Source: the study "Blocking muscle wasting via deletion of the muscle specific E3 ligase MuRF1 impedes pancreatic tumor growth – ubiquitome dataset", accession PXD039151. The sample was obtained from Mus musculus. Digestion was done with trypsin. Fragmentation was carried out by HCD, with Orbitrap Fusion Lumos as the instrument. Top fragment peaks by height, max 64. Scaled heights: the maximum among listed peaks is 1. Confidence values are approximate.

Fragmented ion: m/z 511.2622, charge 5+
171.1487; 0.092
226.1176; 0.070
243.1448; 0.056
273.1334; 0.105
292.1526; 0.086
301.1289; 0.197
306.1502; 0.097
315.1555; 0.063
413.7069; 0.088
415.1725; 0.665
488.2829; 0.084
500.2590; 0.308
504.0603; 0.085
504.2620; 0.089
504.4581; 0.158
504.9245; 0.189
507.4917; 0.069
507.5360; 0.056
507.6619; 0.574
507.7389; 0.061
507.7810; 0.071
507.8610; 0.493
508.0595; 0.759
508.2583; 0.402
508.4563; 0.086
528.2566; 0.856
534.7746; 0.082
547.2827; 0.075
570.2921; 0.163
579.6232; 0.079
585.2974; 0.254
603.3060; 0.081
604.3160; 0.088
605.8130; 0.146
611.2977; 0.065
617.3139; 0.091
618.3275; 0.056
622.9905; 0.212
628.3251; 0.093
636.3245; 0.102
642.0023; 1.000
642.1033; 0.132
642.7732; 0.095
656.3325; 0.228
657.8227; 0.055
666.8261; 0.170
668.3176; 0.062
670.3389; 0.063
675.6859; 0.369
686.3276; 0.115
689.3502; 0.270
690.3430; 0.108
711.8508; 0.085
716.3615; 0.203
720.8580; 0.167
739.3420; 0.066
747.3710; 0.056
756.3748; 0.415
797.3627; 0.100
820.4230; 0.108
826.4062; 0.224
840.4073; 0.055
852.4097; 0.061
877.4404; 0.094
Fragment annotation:
- 243.14: NK internal
- 273.13: a2
- 301.13: b2
- 306.15: b6-18^2
- 315.16: b6^2
- 413.71: y7^2
- 415.17: b4
- 500.26: a5
- 507.66: parent-18^5
- 507.86: parent-17^5
- 508.06: parent-17^5 iso1
- 508.26: parent-17^5 iso2
- 508.46: parent-17^5 iso3
- 528.26: b5
- 534.77: y8^2
- 547.28: y14^3
- 570.29: y9^2
- 585.30: y15^3
- 605.81: y10^2
- 611.30: b6-18
- 622.99: y16^3
- 642.00: y17^3
- 656.33: y11^2
- 668.32: b7-18
- 675.69: y18^3
- 686.33: b7
- 689.35: y6
- 711.85: y12-18^2
- 720.86: y12^2
- 747.37: y13-18^2
- 756.37: y13^2
- 820.42: y14^2
- 826.41: y7
- 877.44: y15^2
Possible peptides:
- HYGGLTGLNKAETAAK(+114.04)HGEEQVK | 0.98
Modifications: a diglycine remnant of ubiquitin on K16
Molecular formula: C109H174N34O37
Calculated monoisotopic mass: 2551.2779 Da
Precursor mass error: -1.3 ppm
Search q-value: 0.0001
From protein: Phosphoglycerate mutase 2 (Pgam2, O70250)
Organism: Mus musculus
Neutral mass: 2551.275 Da